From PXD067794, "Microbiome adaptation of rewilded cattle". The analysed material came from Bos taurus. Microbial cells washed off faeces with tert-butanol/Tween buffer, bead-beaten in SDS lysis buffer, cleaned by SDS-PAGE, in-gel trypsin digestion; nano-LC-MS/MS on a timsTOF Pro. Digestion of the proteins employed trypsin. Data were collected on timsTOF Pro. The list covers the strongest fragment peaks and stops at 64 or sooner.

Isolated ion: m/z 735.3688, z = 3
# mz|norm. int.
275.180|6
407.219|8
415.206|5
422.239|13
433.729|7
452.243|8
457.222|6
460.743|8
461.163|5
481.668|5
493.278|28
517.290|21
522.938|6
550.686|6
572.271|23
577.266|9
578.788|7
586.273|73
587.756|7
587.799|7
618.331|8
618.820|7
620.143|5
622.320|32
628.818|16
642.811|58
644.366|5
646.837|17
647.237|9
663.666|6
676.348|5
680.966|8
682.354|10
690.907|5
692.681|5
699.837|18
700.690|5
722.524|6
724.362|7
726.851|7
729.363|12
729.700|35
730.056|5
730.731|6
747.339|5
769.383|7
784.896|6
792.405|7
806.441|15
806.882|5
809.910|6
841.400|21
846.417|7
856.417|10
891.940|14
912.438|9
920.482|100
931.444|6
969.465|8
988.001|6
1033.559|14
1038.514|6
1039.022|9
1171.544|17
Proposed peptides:
#1 GATDDKGPVAGW[Oxidation]INALEAFQK 0.90
Modified residues: oxidation on W12; Elemental formula: C98H150N26O32; Intensity explained: 70%; Backbone bonds with an ion: 11 of 20; Protein: Cytosolic non-specific dipeptidase (CNDP2, Q3ZC84); Protein's organism: Bos taurus; Neutral mass: 2203.085 Da; Order taken from the database: G1-A2, D4-V9, A15-L16, F19-K21
Fragment annotation: 422.239: y3, 460.743: y8^2, 493.278: y4, 517.290: y9^2, 577.266: b12-18^2, 586.273: b12^2, 618.331: y10^2, 622.320: y5, 642.811: b13^2, 646.837: y11^2, 682.354: y12^2, 692.681: y19^3, 699.837: b14^2, 726.851: b15-17^2, 729.363: parent-18^3, 729.700: parent-17^3, 806.441: y7, 841.400: b9, 856.417: b17^2, 891.940: b18^2, 912.438: b10, 920.482: y8, 969.465: b11, 988.001: y18^2, 1033.559: y9, 1038.514: y19^2, 1039.022: y19^2 13C, 1171.544: b12